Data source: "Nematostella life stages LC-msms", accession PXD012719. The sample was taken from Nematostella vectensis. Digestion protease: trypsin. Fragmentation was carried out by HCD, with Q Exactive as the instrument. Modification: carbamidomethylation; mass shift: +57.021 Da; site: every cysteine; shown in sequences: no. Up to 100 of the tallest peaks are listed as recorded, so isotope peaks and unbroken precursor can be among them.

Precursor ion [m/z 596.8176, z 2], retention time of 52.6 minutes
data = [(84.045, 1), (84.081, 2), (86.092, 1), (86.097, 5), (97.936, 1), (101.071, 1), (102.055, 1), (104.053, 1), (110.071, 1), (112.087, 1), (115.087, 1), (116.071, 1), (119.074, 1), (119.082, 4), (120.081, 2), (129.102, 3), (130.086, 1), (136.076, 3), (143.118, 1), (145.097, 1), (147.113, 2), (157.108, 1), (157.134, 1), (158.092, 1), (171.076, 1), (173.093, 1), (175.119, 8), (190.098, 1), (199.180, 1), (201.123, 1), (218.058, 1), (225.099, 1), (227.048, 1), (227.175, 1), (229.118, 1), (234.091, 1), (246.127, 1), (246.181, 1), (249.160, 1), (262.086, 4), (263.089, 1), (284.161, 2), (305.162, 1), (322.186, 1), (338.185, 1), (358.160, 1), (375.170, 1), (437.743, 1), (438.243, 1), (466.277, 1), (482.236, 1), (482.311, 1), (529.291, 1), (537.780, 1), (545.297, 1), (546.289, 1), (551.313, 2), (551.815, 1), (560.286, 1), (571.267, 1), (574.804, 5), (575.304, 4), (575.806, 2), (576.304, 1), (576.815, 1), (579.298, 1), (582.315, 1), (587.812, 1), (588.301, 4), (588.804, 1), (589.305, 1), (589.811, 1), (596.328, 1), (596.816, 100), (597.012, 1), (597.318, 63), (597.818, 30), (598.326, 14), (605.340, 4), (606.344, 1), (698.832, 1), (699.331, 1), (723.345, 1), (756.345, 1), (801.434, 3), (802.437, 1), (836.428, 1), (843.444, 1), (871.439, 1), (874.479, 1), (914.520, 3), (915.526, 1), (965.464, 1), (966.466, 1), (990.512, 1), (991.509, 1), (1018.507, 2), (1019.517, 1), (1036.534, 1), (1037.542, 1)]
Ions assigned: prec^2 (596.816) | prec^2 iso1 (597.318) | prec^2 iso2 (597.818) | y1 (175.119) | immonium L/I (86.097) | b2 (262.086) | y5 (605.340) | b5 (588.301) | y7-NH3 (801.434) | y8-NH3 (914.520) | immonium F (120.081) | b9 (1018.507) | int. PSV (284.161) | prec-H2O^2 (587.812) | y8-NH3 iso1 (915.526) | y5 iso1 (606.344) | b8 (871.439) | a9 (990.512) | b5 iso1 (589.305) | y1-NH3 (158.092) | immonium R-NH3 (112.087) | y7-NH3 iso1 (802.437) | y2-NH3 (305.162) | y9^2 (546.289) | a2 (234.091) | y8^2 (466.277) | b9 iso1 (1019.517) | a8 (843.444) | y2 (322.186) | b3 (375.170) | a9 iso1 (991.509) | b5-NH3 (571.267) | y1-H2O (157.108) | b2 iso1 (263.089) | y9-NH3^2 (537.780)
Possible sequences:
  TCLGRPSVFR: 99%
Elemental formula: C51H85N17O14S | Bond coverage: 6 of 9 | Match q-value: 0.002 | Termini: one end was not made by the enzyme | Residues whose order the peaks leave open: G4-R5, P6-V8